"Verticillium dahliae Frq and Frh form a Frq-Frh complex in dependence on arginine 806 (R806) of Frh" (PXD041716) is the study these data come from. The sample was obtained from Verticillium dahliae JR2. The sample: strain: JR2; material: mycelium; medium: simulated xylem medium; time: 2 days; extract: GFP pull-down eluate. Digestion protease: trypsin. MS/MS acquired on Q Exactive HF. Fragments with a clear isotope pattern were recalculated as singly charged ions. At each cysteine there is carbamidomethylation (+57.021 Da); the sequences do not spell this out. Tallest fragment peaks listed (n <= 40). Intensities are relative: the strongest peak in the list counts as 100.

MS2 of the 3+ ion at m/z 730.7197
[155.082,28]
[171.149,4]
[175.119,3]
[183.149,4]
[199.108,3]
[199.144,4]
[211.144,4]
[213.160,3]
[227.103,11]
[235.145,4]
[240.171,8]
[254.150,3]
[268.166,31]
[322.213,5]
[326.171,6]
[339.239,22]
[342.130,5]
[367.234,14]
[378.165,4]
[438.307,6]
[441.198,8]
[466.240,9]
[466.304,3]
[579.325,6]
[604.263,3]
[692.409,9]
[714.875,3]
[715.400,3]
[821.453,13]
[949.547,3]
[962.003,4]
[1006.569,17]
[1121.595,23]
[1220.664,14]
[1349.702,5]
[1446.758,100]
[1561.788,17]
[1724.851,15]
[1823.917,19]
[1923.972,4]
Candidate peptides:
  GPLVVYDPEVDGKELISGFR (prob. 99%)
PTMs: none; Elemental formula: C100H156N24O31; Theoretical neutral mass: 2189.1368 Da; Mass error: +0.2 ppm; Intensity explained: 95%; Backbone bonds with an ion: 16 of 19; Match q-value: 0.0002; Precursor neutral mass: 2189.137 Da
What each peak is: 1446.758 = y13 | 268.166 = b3 | 155.082 = b2 | 1121.595 = y10 | 339.239 = a4 | 1823.917 = y16 | 1006.569 = y9 | 1561.788 = y14 | 1724.851 = y15 | 367.234 = b4 | 1220.664 = y11 | 821.453 = y7 | 227.103 = internal PE | 466.240 = y4 | 692.409 = y6 | 240.171 = a3 | 441.198 = internal DPEV | 326.171 = internal PEV | 438.307 = a5 | 579.325 = y5 | 1349.702 = y12 | 342.130 = internal DPE | 378.165 = internal VYD | 962.003 = y17(2+) | 183.149 = internal PL-CO | 171.149 = internal VV-CO | 211.144 = internal PL | 199.144 = internal VV | 199.108 = internal PE-CO | 949.547 = y8 | 466.304 = b5 | 213.160 = internal LV | 714.875 = y13-H2O(2+) | 175.119 = y1